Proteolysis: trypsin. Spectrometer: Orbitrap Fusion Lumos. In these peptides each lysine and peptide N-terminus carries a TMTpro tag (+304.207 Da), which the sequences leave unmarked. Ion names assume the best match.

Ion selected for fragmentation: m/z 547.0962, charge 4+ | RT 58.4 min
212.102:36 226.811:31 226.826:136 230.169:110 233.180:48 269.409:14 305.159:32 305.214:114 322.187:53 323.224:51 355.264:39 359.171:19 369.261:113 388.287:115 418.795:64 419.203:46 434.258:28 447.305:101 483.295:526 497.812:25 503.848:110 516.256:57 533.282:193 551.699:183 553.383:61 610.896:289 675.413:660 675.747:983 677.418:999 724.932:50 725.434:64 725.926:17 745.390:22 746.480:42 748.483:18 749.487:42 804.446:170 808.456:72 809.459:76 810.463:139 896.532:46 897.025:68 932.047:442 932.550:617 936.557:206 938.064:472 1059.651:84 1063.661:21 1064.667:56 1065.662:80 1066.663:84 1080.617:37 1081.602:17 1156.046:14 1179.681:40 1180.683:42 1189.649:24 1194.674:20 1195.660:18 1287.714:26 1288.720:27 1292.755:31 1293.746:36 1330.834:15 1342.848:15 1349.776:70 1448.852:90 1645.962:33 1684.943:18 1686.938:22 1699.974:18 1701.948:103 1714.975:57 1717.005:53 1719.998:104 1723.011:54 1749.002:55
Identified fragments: y2 at 322.187; y4 at 533.282; y5++ at 483.295; y6 at 1080.617; y7 at 1179.681; y8 at 1292.755; y9 at 1349.776; y10 at 1448.852; y10++ at 724.932; b1++ at 369.261; b2++ at 418.795; b3++ at 447.305; b4++ at 503.848; b5++ at 553.383; b6++ at 610.896; b7+++ at 551.699; y2-NH3 at 305.159; y3-NH3 at 419.203; y4-NH3 at 516.256; internal-PNF at 359.171; intact tag at 305.214; y10++ M+1 at 725.434; y7 M+1 at 1180.683
Peptide: KVGLVDKPNFR, 99%
Modified residues: only the fixed ones
Chemical formula: C82[13C]21H172N20[15N]6O24
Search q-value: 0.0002
Order not fixed by the main ion series: P8-N9, F10-R11